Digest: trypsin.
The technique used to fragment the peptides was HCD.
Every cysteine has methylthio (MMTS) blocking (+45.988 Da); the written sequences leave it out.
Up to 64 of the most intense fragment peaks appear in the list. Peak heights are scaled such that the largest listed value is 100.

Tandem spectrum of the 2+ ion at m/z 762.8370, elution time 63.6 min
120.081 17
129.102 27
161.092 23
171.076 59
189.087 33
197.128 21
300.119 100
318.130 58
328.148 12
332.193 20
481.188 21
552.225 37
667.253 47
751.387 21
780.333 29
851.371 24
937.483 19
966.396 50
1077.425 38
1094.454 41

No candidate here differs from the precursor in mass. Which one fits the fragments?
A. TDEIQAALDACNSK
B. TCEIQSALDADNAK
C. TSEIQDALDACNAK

C: TSEIQDALDACNAK.

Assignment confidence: near certain, 99%
What each peak is: 129.102 y1-H2O+; 161.092 a2+; 171.076 b2-H2O+; 189.087 b2+; 300.119 b3-H2O+; 318.130 b3+; 332.193 y3+; 481.188 y4+; 552.225 y5+; 667.253 y6+; 780.333 y7+; 851.371 y8+; 966.396 y9+; 1077.425 y10-NH3+; 1094.454 y10+